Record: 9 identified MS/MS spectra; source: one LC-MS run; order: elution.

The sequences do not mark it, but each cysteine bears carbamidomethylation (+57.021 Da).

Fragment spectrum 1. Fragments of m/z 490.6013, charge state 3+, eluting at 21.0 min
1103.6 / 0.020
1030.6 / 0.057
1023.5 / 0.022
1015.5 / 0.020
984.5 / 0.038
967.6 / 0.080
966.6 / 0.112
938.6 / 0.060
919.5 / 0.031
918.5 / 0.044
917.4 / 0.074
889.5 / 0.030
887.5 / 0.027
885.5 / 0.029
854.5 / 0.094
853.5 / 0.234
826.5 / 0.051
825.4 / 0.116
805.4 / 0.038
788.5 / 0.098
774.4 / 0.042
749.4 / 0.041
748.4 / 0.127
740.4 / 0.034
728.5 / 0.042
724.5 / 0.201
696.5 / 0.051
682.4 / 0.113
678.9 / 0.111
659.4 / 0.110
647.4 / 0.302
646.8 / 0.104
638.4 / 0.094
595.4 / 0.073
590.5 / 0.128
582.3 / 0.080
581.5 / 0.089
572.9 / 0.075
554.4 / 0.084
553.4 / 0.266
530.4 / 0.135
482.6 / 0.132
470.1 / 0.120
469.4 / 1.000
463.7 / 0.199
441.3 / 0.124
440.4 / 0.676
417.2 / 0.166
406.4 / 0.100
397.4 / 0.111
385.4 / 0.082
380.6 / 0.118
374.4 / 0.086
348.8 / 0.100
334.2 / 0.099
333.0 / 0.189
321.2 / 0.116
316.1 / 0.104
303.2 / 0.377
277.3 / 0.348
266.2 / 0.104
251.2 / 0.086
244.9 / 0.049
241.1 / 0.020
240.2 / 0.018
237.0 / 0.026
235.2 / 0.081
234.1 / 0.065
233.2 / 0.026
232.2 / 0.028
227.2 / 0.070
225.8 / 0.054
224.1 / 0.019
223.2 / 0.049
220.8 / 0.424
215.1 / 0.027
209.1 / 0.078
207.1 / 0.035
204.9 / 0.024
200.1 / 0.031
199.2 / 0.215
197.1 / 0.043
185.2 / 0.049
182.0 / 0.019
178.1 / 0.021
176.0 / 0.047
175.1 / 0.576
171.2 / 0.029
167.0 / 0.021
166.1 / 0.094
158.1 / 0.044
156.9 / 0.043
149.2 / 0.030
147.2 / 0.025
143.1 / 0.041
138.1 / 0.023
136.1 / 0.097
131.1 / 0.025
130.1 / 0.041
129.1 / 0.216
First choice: LLRM[Oxidation]EEELHKR (firm, 99%)
Calculated monoisotopic mass: 1468.7820 Da
Share of listed intensity explained: 38%
Residues whose order the peaks leave open: R3-M4
Labelled peaks:
440.4  y3
175.1  y1
220.8  y3^2+
303.2  y2
277.3  y4^2+
553.4  y4
199.2  a2
530.4  b4
441.3  y3 iso1
321.2  b5-18^2+
682.4  y5
397.4  y6-18^2+
678.9  y10^2+
659.4  b5
406.4  y6^2+
788.5  b6
554.4  y4 iso1
227.2  b2
1030.6  b8
158.1  y1-17

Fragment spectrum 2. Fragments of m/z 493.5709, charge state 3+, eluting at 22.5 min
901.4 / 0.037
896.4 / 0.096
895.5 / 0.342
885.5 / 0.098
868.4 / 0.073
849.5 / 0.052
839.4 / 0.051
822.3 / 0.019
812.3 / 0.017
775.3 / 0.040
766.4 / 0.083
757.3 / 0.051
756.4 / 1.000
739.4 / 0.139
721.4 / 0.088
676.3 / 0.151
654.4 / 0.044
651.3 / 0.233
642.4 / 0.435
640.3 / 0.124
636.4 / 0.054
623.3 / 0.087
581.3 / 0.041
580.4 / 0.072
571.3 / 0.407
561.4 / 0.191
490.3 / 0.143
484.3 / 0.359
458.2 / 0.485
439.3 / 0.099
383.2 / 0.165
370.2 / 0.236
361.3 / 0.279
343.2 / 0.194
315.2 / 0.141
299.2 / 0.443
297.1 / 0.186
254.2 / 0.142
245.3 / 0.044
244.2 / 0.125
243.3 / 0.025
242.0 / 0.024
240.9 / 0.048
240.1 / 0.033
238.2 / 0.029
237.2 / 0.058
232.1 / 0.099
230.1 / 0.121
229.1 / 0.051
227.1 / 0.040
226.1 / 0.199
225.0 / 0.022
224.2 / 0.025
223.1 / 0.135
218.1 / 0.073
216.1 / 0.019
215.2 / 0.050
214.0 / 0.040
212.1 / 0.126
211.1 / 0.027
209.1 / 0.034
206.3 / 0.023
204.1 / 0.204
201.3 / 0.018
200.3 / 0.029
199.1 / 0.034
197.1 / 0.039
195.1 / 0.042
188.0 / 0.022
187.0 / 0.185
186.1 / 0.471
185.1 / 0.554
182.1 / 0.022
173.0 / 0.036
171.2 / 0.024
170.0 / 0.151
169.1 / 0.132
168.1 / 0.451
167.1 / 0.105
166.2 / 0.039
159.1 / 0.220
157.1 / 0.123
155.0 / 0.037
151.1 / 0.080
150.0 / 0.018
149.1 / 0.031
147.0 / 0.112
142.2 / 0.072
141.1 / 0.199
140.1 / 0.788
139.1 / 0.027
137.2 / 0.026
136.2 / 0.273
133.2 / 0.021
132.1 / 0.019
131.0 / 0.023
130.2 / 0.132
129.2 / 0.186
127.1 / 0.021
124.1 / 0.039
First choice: GGTRGPNYDAESVR (good, 90%)
Calculated monoisotopic mass: 1477.6910 Da
Share of listed intensity explained: 11%
Residues whose order the peaks leave open: G1-N7, S12-R14
Labelled peaks:
361.3  y3
136.2  imm. Y
343.2  y3-18
561.4  y5
676.3  y6
490.3  y4
640.3  b7
157.1  y1-18
839.4  y7

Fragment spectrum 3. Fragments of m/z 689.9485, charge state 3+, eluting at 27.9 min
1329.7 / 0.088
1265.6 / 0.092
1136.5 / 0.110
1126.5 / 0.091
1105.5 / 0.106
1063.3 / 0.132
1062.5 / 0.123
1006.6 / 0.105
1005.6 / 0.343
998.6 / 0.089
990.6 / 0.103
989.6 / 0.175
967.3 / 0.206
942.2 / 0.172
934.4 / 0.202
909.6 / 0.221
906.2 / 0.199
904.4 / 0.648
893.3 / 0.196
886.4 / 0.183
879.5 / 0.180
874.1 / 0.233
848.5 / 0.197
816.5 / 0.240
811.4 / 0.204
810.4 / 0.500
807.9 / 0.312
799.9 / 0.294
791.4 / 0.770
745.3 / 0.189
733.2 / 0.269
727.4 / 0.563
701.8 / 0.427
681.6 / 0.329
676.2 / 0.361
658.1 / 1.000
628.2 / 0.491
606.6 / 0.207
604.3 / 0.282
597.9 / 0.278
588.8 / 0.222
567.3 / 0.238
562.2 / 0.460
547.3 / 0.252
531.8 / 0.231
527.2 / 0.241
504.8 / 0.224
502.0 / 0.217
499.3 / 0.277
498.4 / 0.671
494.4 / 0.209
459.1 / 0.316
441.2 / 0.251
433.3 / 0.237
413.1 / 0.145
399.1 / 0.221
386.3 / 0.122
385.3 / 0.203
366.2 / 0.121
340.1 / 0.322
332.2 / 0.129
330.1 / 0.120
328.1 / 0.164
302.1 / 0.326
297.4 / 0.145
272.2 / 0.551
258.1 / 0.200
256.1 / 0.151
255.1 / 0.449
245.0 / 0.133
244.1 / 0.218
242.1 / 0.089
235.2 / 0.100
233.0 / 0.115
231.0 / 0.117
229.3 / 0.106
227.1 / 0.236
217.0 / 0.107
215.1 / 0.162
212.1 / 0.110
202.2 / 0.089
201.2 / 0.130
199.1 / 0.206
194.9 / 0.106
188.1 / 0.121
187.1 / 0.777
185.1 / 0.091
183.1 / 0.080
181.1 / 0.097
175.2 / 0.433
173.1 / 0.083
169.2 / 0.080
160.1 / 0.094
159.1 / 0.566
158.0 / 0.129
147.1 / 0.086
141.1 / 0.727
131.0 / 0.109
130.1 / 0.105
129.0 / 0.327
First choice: ADADDDHSDHDM[Oxidation]GGDIIPR (firm, 99%)
Calculated monoisotopic mass: 2066.8236 Da
Share of listed intensity explained: 28%
Residues whose order the peaks leave open: A1-D2, D5-D9, H10-D11, G13-D15
Labelled peaks:
187.1  b2
498.4  y4
159.1  a2
727.4  y7
272.2  y2
628.2  y17^3+
562.2  b16^3+
255.1  y2-17
175.2  y1
597.9  b11^2+
499.3  y4 iso1
588.8  b11-18^2+
385.3  y3
258.1  b3
906.2  y16^2+
848.5  y15^2+
942.2  b9
1126.5  y10
169.2  b2-18

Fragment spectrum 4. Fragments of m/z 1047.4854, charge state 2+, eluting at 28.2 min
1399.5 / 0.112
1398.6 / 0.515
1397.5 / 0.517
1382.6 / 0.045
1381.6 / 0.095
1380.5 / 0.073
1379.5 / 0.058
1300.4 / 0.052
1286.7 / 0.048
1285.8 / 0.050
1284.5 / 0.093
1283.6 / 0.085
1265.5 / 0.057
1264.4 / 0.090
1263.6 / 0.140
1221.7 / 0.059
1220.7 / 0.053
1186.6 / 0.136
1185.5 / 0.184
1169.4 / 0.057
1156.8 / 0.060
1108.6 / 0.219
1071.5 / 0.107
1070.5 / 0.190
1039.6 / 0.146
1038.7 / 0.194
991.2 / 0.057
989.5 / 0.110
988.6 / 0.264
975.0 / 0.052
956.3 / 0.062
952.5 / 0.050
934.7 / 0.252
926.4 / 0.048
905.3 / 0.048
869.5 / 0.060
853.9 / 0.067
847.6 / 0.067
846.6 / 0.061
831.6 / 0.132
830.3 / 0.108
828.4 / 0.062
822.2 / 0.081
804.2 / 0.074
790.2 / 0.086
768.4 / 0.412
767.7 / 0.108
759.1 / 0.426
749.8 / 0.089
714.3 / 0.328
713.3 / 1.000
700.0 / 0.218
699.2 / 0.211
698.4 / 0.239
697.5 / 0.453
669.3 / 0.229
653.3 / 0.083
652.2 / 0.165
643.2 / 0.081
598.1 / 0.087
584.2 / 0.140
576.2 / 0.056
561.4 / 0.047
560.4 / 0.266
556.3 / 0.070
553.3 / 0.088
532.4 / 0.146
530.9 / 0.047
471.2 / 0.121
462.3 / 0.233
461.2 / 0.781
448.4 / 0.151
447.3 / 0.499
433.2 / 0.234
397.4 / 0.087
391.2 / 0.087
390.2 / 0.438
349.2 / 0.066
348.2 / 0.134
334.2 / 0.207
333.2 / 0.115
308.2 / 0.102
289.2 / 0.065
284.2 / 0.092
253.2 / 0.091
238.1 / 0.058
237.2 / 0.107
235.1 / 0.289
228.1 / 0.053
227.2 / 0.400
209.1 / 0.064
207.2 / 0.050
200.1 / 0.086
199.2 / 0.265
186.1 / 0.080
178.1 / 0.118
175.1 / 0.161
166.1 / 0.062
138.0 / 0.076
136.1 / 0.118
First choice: LIYAVHPDDNGADHENSAR (firm, 99%)
Calculated monoisotopic mass: 2092.9562 Da
Share of listed intensity explained: 58%
Residues whose order the peaks leave open: G11-A12, S17-A18
Labelled peaks:
713.3  y6
461.2  b4
1397.5  y13
1398.6  y13 iso1
447.3  y4
697.5  b6
390.2  b3
227.2  b2
714.3  y6 iso1
560.4  b5
199.2  a2
934.7  y17^2+
698.4  b6 iso1
433.2  a4
462.3  b4 iso1
669.3  a6
1038.7  precursor-18^2+
1070.5  y10
1185.5  y11
175.1  y1
448.4  y4 iso1
532.4  a5
1186.6  y11 iso1
136.1  imm. Y
333.2  y3
767.7  y14^2+
1071.5  y10 iso1
1381.6  b13
391.2  b3 iso1
1380.5  y13-17
209.1  b2-18
956.3  y9
828.4  y7
1379.5  y13-18
991.2  y18^2+
576.2  y5
1300.4  y12
561.4  b5 iso1
1382.6  b13 iso1

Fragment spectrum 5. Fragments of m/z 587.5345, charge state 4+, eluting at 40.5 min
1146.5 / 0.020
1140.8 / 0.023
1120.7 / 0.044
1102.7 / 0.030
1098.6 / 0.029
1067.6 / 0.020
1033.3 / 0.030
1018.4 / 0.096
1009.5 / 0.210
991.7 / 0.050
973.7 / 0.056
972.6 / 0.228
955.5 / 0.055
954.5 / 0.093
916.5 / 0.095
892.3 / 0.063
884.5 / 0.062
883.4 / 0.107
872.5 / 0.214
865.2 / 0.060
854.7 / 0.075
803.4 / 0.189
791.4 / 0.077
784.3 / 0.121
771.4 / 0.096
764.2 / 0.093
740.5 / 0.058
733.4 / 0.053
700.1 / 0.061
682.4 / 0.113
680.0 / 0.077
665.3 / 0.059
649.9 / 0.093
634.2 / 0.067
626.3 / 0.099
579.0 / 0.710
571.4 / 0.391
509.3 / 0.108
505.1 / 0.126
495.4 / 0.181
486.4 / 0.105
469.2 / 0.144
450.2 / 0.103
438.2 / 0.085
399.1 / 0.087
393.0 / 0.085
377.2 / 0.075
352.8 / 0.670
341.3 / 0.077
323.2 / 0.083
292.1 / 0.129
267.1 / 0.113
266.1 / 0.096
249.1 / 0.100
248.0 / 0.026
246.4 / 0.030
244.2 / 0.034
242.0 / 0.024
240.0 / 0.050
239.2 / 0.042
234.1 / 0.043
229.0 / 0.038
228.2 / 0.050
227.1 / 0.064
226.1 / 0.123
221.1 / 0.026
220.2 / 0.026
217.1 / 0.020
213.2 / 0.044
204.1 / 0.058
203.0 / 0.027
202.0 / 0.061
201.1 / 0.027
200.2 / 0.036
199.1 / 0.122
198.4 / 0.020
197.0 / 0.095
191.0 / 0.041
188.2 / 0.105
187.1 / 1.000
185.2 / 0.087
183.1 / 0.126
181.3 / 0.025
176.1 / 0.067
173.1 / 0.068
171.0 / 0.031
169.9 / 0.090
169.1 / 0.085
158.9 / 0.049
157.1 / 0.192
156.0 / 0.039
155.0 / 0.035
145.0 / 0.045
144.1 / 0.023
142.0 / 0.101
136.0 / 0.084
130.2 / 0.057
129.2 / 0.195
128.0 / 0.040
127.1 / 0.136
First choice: DVAEHESDLTIQHTAEPIGER (good, 95%)
Calculated monoisotopic mass: 2346.1088 Da
Share of listed intensity explained: 24%
Residues whose order the peaks leave open: D1-D8, L9-T10, I11-Q12, A15-E16, P17-R21
Labelled peaks:
187.1  a2
571.4  y5
872.5  y8
1009.5  y9
157.1  y1-18
883.4  b8
626.3  y11^2+
771.4  y7
197.0  b2-18
884.5  b8 iso1

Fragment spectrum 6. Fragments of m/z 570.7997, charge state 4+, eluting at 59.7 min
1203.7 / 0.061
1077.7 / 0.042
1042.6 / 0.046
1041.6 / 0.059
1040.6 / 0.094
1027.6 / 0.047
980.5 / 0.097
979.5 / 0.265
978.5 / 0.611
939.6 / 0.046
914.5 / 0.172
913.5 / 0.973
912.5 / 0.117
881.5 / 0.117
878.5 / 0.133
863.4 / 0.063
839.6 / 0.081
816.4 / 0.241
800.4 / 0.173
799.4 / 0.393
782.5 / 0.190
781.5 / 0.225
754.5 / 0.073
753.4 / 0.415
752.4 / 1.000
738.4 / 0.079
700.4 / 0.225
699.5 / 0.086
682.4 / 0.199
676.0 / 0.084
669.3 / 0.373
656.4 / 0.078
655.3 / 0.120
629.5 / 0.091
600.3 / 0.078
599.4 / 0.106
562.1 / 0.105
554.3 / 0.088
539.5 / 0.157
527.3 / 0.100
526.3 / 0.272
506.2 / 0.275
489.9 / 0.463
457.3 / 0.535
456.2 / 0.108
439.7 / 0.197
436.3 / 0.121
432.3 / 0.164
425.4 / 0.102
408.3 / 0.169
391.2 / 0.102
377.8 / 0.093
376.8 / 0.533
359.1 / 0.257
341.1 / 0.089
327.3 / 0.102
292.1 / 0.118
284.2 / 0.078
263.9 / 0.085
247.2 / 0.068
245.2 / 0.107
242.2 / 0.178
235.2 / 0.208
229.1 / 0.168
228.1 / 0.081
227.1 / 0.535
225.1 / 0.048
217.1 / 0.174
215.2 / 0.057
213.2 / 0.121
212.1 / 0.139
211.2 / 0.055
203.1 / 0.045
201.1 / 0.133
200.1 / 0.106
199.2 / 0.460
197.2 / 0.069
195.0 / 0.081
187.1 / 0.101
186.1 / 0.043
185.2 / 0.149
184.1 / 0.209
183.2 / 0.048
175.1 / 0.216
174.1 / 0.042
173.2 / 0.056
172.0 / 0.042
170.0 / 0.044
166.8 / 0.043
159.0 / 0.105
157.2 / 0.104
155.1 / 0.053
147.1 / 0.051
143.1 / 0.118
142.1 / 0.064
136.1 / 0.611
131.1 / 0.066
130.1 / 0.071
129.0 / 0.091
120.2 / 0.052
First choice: AVQHYTVLQYVPEPETLHR (firm, 99%)
Calculated monoisotopic mass: 2279.1699 Da
Share of listed intensity explained: 42%
Residues whose order the peaks leave open: A1-H4, T6-V7, L17-H18
Labelled peaks:
752.4  y6
136.1  imm. Y
978.5  y8
376.8  y6^2+
489.9  y8^2+
753.4  y6 iso1
799.4  b7
526.3  y4
979.5  y8 iso1
700.4  b6 or b12^2+
175.1  y1
682.4  b6-18
800.4  b7 iso1
408.3  y3-17 or a4
539.5  y9^2+
436.3  b4
655.3  y5
143.1  a2
912.5  b8
881.5  y7
599.4  b5
425.4  y3
527.3  y4 iso1
1040.6  b9
676.0  y11-18^2+
863.4  y7-18
1203.7  b10
1041.6  b9 iso1
1077.7  y9

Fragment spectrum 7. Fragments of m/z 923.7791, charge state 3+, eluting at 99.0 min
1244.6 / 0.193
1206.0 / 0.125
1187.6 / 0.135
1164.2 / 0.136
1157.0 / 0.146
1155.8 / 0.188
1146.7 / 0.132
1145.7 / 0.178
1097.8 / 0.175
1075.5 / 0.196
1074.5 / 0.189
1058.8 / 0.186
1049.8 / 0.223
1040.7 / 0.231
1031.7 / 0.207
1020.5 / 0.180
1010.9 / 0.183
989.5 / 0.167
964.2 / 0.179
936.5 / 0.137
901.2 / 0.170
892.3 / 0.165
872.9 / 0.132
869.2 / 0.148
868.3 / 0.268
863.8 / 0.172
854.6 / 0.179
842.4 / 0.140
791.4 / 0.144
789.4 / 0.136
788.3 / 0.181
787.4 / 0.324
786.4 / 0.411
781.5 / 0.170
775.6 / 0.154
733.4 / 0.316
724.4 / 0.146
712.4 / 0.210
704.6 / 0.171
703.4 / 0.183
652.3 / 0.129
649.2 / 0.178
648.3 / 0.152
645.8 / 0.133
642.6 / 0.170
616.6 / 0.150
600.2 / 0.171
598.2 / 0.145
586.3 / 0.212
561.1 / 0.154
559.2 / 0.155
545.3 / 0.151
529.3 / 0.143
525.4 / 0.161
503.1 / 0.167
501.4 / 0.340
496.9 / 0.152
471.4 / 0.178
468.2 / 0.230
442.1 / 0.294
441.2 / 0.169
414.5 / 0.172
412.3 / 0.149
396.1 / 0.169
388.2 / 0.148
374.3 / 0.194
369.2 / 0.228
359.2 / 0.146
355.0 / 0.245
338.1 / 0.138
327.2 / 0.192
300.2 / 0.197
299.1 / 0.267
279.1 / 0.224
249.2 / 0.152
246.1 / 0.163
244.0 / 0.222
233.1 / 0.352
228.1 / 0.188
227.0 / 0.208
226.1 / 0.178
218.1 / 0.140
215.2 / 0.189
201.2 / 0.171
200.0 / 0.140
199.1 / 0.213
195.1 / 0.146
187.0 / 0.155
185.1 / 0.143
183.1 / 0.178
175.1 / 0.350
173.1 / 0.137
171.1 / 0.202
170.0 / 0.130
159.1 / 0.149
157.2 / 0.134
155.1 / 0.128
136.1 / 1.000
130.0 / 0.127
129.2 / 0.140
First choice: ENEIM[Oxidation]PIQIRPHPYEFSLYYDV (good, 90%)
Calculated monoisotopic mass: 2768.3156 Da
Share of listed intensity explained: 19%
Residues whose order the peaks leave open: E1-N2, E3-P6, Q8-P13, E15-S17, D21-V22
Labelled peaks:
136.1  imm. Y
786.4  b13^2+
233.1  y2
868.3  b14^2+
468.2  b4-18
1049.8  b17^2+
244.0  b2
1020.5  y16^2+
964.2  y15^2+
226.1  b2-18
396.1  y3
559.2  y4
1187.6  b19^2+

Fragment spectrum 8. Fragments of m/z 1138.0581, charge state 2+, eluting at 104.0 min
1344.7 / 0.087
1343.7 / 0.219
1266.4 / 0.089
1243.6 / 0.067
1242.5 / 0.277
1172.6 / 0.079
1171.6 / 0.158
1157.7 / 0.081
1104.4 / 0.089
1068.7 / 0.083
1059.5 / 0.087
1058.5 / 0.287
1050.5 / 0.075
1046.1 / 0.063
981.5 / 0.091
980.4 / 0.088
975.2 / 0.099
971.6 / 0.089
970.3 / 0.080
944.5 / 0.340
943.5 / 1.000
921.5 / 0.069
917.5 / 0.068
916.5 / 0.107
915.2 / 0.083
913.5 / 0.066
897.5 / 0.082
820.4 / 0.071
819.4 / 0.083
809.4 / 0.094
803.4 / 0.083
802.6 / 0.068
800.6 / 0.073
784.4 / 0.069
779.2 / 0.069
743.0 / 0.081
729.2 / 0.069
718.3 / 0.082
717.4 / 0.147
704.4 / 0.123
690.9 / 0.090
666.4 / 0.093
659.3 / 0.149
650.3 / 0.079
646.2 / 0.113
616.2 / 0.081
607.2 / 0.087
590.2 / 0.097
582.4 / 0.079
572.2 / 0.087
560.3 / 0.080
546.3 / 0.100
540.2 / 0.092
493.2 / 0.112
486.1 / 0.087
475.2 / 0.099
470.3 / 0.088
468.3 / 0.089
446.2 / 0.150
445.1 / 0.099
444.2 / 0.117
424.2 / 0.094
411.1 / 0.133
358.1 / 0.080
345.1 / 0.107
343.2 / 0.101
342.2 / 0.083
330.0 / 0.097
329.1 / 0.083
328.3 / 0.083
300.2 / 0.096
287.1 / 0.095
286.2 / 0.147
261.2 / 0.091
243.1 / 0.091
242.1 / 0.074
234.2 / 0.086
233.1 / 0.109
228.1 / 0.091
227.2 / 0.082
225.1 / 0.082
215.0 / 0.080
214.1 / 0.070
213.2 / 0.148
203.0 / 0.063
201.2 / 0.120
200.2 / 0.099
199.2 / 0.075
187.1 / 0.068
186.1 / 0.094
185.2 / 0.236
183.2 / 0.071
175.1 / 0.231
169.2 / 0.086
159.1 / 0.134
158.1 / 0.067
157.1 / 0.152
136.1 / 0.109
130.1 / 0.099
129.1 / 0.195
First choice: LVDDNFDLTALDPEAAEGLTR (firm, 99%)
Calculated monoisotopic mass: 2274.1016 Da
Share of listed intensity explained: 38%
Residues whose order the peaks leave open: L1-V2, D4-F6, P13-E14, A16-E17, G18-T20
Labelled peaks:
943.5  y9
944.5  y9 iso1
1058.5  y10
1242.5  y12
185.2  a2
175.1  y1
1343.7  y13
1171.6  y11
157.1  y1-18
446.2  y4
213.2  b2
717.4  y7
704.4  b6
646.2  y6
300.2  a3
540.2  b5-17
1059.5  y10 iso1
1344.7  y13 iso1
328.3  b3
819.4  b7
718.3  y7 iso1
1172.6  y11 iso1
1243.6  y12 iso1

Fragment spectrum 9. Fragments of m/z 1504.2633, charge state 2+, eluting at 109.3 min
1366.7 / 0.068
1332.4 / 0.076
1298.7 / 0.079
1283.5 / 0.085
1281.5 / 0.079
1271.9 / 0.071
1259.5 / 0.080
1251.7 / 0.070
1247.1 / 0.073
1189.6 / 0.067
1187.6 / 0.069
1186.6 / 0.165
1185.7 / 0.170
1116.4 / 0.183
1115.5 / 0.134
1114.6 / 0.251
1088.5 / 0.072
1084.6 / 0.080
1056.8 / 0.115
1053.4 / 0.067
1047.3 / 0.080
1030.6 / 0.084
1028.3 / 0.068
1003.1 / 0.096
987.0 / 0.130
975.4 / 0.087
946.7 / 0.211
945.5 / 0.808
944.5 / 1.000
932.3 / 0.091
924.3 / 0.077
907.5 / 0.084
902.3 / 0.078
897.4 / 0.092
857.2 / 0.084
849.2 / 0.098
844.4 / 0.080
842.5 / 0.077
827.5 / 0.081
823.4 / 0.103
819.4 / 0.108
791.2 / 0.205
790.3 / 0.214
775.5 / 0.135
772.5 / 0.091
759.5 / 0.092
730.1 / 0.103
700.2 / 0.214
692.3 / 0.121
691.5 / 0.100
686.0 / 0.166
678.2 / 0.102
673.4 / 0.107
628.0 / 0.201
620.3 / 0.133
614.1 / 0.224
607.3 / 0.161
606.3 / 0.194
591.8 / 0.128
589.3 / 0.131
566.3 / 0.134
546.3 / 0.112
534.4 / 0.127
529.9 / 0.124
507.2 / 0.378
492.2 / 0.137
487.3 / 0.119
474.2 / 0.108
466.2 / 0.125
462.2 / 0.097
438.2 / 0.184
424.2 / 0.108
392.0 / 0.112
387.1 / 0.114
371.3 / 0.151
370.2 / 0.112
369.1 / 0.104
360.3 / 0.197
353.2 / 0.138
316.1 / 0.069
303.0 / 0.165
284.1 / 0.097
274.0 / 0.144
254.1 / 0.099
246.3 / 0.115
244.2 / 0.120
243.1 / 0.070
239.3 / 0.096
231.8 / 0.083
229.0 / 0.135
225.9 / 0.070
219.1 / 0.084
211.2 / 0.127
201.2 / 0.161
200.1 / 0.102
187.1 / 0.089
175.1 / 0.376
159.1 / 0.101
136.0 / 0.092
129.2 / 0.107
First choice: DLYDVLAINAASM[Oxidation]STQLAGLPFSGPVGGAR (firm, 99%)
Calculated monoisotopic mass: 3006.5121 Da
Share of listed intensity explained: 30%
Residues whose order the peaks leave open: D1-L2, Y3-D4, L6-A7, I8-A10, A11-Q16, G19-L20, P21-F22, S23-V26
Labelled peaks:
944.5  y10
507.2  b4
175.1  y1
1114.6  y12
700.2  y8
790.3  b7
360.3  y4
606.3  b5
1185.7  y13
303.0  y3
201.2  a2
229.0  b2
1115.5  y12 iso1
211.2  b2-18
246.3  y2
136.0  imm. Y
772.5  b7-18
1298.7  y14
1088.5  b10

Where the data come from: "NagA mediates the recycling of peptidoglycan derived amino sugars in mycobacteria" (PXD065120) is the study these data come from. Taxonomy: Mycolicibacterium smegmatis. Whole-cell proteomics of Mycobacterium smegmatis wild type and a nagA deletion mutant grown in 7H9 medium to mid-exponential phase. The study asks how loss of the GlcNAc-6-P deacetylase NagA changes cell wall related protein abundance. Conditions of this sample: material: whole cells; medium: Middlebrook 7H9; time: mid-exponential phase (OD600 0.8); genotype: nagA deletion mutant. The peptides result from digestion with trypsin. The instrument in this experiment was Orbitrap Fusion. The fragment scans are low resolution (about ±0.5 m/z).